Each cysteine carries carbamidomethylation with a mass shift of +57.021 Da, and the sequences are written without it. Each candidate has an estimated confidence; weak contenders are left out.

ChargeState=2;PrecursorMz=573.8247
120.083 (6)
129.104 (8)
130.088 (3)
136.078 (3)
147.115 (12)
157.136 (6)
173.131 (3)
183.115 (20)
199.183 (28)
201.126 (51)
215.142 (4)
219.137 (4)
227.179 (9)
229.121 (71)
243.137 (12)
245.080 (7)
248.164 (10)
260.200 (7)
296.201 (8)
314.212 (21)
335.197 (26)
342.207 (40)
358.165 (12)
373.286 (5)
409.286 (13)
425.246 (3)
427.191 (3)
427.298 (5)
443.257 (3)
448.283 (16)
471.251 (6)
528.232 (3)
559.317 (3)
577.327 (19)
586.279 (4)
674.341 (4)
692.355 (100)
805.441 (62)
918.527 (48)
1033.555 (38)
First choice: LDLIDELSTK
Reliability: 0.99
Other possibilities: none found
PTMs: none
Molecular formula: C50H87N11O19
Calculated mass: 1145.6180 Da
Error: +14.7 ppm
Backbone bonds with an ion: 9 of 9
Organism: Carnobacterium divergens
Precursor neutral mass: 1145.635 Da
Order not shown by the fragments: none
Ions assigned:
* 692.355 = y6
* 229.121 = b2
* 805.441 = y7
* 201.126 = a2
* 918.527 = y8
* 342.207 = b3
* 1033.555 = y9
* 199.183 = int(LI-28)
* 335.197 = y3
* 314.212 = a3
* 577.327 = y5
* 448.283 = y4
* 243.137 = int(EL)
* 358.165 = int(IDE)
* 147.115 = y1
* 248.164 = y2
* 227.179 = int(LI)
* 129.104 = y1-18
* 245.080 = int(DE)
* 471.251 = int(LIDE)
* 674.341 = y6-18
* 215.142 = int(EL-28)
* 130.088 = y1-17
* 559.317 = y5-18

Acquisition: Sample conditions: material: bacterial cells; medium: meat simulation medium; time: exponential growth phase. Proteins were subjected to digestion with trypsin. Spectra from Q Exactive HF-X, fragmentation method HCD.